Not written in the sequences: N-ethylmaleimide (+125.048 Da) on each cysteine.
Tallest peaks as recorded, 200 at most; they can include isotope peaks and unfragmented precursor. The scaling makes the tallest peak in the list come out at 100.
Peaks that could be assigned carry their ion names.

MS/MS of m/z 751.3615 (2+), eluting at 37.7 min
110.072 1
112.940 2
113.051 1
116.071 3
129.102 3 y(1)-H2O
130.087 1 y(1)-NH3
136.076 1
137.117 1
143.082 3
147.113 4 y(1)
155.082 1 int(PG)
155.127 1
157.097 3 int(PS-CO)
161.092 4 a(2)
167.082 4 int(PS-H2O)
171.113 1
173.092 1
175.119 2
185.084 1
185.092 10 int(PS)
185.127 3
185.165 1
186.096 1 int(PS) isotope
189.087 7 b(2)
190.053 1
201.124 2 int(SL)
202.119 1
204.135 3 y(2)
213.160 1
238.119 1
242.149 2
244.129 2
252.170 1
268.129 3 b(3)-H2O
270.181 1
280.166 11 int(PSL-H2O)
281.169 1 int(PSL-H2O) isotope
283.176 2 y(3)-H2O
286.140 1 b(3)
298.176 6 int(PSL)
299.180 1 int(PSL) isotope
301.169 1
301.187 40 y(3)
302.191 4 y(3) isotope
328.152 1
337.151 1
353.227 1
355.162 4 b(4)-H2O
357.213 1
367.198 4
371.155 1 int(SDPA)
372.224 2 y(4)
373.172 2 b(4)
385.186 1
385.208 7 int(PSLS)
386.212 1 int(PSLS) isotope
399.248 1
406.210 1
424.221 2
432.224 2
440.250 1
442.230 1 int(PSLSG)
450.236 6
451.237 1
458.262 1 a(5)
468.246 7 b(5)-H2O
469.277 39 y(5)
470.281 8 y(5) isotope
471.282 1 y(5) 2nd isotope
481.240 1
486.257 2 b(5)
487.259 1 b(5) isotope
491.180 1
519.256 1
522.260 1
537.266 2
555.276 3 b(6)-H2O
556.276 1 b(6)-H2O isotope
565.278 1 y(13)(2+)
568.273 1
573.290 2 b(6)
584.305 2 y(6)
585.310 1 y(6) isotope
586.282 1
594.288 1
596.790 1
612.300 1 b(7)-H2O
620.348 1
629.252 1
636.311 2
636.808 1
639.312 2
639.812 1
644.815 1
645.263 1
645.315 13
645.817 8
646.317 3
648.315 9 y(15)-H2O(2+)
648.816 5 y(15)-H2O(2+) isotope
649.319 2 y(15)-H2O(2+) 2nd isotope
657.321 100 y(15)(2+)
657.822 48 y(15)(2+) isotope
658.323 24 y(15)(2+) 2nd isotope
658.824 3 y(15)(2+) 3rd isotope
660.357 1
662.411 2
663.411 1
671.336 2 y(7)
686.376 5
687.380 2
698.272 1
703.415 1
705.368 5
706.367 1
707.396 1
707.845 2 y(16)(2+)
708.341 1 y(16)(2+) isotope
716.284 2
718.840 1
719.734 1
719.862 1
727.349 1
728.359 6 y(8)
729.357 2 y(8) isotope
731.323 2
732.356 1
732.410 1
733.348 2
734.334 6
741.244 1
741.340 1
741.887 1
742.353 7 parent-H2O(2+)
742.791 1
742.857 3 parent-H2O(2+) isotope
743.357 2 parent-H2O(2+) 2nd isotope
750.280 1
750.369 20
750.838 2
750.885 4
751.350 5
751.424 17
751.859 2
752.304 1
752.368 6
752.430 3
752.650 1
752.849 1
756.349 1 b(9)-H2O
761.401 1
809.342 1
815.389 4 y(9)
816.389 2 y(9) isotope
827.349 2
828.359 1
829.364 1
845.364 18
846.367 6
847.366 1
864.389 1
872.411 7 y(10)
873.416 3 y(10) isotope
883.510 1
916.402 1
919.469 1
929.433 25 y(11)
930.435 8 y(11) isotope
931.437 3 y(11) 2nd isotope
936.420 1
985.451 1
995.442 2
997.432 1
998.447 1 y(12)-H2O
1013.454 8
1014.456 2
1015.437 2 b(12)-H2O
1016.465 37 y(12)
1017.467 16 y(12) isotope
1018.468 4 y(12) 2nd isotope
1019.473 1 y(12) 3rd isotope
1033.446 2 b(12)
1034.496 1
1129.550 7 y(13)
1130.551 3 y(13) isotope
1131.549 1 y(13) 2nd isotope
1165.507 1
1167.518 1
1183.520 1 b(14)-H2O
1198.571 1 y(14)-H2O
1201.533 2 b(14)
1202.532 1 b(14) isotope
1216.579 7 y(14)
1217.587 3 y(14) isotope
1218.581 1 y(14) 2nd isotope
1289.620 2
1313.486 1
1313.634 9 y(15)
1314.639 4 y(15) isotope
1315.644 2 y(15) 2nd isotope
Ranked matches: {"STPSLSGGSGSDPAPGK": "almost certain, 99%"}
Molecular formula: C61H100N18O26
Theoretical neutral mass: 1500.7056 Da
Explained intensity: 69%
Bond coverage: 16 of 16
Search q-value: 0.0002
Observed mass: 1500.708 Da
Order not shown by the fragments: none

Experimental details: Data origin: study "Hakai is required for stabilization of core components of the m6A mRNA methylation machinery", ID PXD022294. The sample is from Drosophila melanogaster. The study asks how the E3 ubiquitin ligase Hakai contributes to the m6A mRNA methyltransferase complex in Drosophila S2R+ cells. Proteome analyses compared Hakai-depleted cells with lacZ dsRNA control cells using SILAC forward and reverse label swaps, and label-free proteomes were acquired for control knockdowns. Recorded for this sample: strain: S2R+; material: cells; silac mix: Hakai knockdown (heavy) vs lacZ control knockdown (light), forward. Proteolysis was carried out with trypsin. Which instrument and fragmentation? Q Exactive Plus and HCD.